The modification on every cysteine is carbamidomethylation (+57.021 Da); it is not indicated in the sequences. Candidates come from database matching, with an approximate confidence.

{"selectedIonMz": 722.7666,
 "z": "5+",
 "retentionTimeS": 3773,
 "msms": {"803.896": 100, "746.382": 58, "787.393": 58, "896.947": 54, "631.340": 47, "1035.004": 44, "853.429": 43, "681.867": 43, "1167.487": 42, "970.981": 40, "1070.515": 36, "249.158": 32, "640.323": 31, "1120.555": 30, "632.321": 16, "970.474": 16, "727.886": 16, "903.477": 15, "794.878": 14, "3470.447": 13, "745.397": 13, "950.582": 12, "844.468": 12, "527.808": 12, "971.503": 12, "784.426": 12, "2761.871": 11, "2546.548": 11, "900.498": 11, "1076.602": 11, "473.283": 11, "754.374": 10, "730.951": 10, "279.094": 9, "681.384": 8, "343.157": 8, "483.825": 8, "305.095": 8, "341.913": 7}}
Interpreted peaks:
ion	m/z
int DNI	343.157
y9(2+)	473.283
y12(2+)	631.340
b6	640.323
y13(2+)	681.867
y14(2+)	746.382
b7	787.393
y15-H2O(2+)	794.878
y15(2+)	803.896
y16(2+)	853.429
y17(2+)	896.947
y18(2+)	970.474
y18(2+) 13C	970.981
y19(2+)	1035.004
y20(2+)	1070.515
y10	1076.602
Rank 1: KDPEGLFLQDNIVAEFSVDETGQMSATAKGRVR picked at isotope +1
Estimated confidence: 85%
Alternatives: -
Formula: C155H250N44O53S
Backbone bonds with an ion: 13 of 32
Observed mass: 3608.797 Da (M+1 peak)
Stretches of unproven order: K1-L6, L8-V13, G22-Q23, S25-R33

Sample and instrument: The sample under study is from Homo sapiens. Sample details: material: urine; method: MStern blot, Q Exactive, 75 min gradient, DDA. Cleaved with trypsin. Precursors were fragmented using HCD.